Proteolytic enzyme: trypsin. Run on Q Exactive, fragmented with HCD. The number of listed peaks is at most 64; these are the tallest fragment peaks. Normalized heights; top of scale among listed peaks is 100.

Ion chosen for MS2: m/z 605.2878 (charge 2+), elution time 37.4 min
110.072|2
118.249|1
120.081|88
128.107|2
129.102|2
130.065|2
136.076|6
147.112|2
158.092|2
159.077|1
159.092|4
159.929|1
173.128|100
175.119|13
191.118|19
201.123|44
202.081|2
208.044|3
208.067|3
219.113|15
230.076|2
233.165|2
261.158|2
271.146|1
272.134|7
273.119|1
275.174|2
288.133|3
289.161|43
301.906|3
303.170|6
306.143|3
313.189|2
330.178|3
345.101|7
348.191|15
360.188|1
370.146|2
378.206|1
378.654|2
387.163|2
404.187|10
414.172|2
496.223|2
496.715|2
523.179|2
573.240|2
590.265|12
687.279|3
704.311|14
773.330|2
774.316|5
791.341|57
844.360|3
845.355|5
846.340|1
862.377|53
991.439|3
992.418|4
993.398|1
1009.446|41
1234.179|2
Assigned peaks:
- immonium F, 120.081
- y1-17, 158.092
- int. AS, 159.077
- immonium W, 159.092
- a2, 173.128
- y1, 175.119
- int. FA-28, 191.118
- b2, 201.123
- int. SN, 202.081
- int. FA, 219.113
- int. DN, 230.076
- int. LF-28, 233.165
- int. LF, 261.158
- y2-17, 272.134
- int. ASN, 273.119
- int. FAS-18, 288.133
- y2, 289.161
- int. FAS, 306.143
- b3-18, 330.178
- b3, 348.191
- y3-17, 387.163
- y3, 404.187
- y8-18^2+, 496.223
- y8-17^2+, 496.715
- y4-17, 573.240
- y4, 590.265
- y5-17, 687.279
- y5, 704.311
- y6-18, 773.330
- y6-17, 774.316
- y6, 791.341
- y7-18, 844.360
- y7-17, 845.355
- y7, 862.377
- y8-18, 991.439
- y8-17, 992.418
- y8, 1009.446
Possible identities:
  SLFASNWDNR, 99%
Elemental formula: C53H76N16O17
Calculated mass: 1208.5574 Da
Error: +3.0 ppm
Intensity explained: 91%
Bond coverage: 8 of 9
Observed mass: 1208.561 Da
Specificity: one end was not made by the enzyme
Residues whose order the peaks leave open: S1-L2